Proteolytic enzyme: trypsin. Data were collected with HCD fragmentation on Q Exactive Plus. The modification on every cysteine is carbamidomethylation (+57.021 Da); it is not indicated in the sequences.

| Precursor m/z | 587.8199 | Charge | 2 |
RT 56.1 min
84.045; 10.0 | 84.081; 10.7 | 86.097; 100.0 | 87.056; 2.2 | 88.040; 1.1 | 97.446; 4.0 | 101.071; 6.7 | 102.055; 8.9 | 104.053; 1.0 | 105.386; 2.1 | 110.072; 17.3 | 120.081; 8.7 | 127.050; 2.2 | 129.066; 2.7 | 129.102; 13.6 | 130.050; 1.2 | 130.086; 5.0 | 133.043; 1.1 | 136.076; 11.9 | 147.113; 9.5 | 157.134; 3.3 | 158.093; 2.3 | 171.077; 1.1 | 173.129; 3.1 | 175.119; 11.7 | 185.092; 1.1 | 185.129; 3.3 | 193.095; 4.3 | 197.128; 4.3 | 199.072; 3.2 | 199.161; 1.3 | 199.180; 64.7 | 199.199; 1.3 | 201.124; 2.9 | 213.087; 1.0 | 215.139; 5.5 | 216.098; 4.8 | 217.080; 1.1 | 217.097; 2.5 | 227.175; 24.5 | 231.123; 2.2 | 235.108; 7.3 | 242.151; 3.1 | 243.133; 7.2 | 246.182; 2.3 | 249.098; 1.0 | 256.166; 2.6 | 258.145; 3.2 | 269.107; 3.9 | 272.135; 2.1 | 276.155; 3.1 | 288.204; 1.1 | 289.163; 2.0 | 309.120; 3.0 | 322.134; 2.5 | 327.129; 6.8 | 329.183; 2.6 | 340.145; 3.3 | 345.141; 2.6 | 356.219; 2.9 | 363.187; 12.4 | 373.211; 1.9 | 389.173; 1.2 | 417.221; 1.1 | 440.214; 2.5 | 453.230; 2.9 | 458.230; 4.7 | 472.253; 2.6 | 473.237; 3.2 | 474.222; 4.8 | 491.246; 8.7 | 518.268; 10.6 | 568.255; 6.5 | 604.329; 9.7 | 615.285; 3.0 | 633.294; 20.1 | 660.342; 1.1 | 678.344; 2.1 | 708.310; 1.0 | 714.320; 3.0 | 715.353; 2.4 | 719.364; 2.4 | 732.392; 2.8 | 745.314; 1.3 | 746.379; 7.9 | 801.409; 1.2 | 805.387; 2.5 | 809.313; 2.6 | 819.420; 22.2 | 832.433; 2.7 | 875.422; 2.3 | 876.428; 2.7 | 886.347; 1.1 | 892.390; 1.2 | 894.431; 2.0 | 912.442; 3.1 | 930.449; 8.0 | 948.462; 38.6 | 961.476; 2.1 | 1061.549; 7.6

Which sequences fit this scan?
LLESQLQSQ[Deamidated]K
ID confidence: near certain, 99%
Other candidates: none found

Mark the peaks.
- 84.045: Imm-E-H2O
- 84.081: Imm-K-NH3
- 86.097: Imm-L/I
- 101.071: Imm-Q
- 102.055: Imm-E
- 129.102: y1-H2O
- 130.086: y1-NH3
- 147.113: y1
- 199.072: int(ES-H2O)
- 199.180: a2
- 215.139: int(LE-CO)
- 216.098: int(SQ)
- 217.080: int(ES)
- 227.175: b2
- 242.151: int(QL)
- 243.133: int(LE)
- 258.145: y2-H2O
- 276.155: y2
- 327.129: int(ESQ-H2O)
- 329.183: int(SQL)
- 345.141: int(ESQ)
- 356.219: b3
- 363.187: y3
- 473.237: y4-H2O
- 474.222: y4-NH3
- 491.246: y4
- 604.329: y5
- 732.392: y6
- 801.409: y7-H2O
- 819.420: y7
- 930.449: y8-H2O
- 948.462: y8
- 1061.549: y9

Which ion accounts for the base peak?
m/z 86.097: Imm-L/I, the immonium ion of leucine or isoleucine.

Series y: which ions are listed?
y1, y2, y3, y4, y5, y6, y7, y8 and y9.

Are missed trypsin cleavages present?
None.

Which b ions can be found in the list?
b2 and b3.